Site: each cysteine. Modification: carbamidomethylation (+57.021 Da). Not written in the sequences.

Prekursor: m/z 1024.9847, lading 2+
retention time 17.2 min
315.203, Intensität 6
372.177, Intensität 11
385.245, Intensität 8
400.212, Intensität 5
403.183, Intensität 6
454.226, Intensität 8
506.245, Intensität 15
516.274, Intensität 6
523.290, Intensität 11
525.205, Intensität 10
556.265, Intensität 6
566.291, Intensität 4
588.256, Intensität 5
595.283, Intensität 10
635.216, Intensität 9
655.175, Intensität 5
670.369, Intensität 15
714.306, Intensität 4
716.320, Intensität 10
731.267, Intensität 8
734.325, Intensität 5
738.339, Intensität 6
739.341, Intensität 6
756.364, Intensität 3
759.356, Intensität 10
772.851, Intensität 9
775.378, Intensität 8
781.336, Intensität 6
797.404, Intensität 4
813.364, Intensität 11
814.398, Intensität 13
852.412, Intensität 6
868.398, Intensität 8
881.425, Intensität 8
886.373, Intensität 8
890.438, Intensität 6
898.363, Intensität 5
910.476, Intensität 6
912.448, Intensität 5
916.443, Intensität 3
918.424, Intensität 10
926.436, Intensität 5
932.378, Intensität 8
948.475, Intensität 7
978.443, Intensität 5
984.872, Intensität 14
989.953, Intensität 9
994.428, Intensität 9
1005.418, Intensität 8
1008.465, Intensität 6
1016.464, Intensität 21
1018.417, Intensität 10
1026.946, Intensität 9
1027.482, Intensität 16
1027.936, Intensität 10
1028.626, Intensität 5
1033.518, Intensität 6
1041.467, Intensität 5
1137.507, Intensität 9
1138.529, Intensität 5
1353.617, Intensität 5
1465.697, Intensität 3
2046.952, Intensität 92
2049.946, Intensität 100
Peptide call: ITTW[Trp->Kynurenin]SYGVEQAQDEVYR (35%)
Measured neutral mass: 2047.955 Da
Ion assignments: 566.291 y4 | 738.339 b6-18 | 756.364 b6 | 813.364 b7 | 912.448 b8 | 1008.465 y8 | 1016.464 prec-17^2 | 1041.467 b9 | 1137.507 y9

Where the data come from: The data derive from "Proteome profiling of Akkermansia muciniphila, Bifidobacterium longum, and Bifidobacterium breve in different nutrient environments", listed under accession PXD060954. Organism(s): Akkermansia muciniphila ATCC BAA-835. Conditions of this sample: strain: ATCC BAA-835; treatment: monoculture; medium: BHI base medium; material: cell pellet; time: 24 h. For digestion, trypsin was used. For these measurements the instrument was timsTOF Pro.